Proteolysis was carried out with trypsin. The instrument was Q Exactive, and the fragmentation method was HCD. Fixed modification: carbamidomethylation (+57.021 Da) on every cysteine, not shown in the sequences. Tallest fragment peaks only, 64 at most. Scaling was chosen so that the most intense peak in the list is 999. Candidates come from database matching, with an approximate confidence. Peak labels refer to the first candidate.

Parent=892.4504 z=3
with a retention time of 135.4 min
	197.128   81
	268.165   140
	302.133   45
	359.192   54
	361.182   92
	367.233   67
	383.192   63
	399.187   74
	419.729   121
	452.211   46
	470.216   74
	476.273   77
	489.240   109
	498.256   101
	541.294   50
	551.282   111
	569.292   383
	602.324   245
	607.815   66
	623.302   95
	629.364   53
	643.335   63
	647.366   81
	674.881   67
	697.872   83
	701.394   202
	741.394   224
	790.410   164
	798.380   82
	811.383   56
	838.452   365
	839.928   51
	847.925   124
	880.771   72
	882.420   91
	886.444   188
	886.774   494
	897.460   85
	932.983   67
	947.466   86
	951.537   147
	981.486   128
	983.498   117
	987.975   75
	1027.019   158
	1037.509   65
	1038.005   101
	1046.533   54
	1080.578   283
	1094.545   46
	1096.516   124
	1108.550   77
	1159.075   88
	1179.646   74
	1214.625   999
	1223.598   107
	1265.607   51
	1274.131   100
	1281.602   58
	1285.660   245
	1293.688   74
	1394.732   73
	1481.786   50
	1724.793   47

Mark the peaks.
y3 361.182
y4 489.240
y5 602.324
y6 701.394
y7 838.452
y7(2+) 419.729
y8 951.537
y8(2+) 476.273
y9 1080.578
y10 1179.646
y11 1293.688
y12 1394.732
y12(2+) 697.872
y14(2+) 790.410
y15(2+) 847.925
y16(2+) 897.460
y17(2+) 932.983
y18(2+) 983.498
y19(2+) 1027.019
y20(2+) 1108.550
y21(2+) 1159.075
y22(2+) 1223.598
b3 359.192
b5 623.302
b7 811.383
b8 882.420
b9 981.486
b10 1096.516
b12 1281.602
b15(2+) 798.380
b16 1724.793
b18(2+) 987.975
b19(2+) 1037.509
y23-17(2+) 1265.607
parent-18(3+) 886.444
parent-17(3+) 886.774
b19(2+) iso1 1038.005

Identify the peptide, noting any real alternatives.
KTETYSTAVDGQTNVEIHVLQGER
Confidence: 99%
Alternative assignments: none
Likely also present: VSDPVAPAVEEETGAAIK, charge 2, m/z 891.96; its peaks: b3 302.133, b4 399.187, b5 498.256, b6 569.292, y9 947.466, y10 1046.533, y12 1214.625, y13 1285.660, y15 1481.786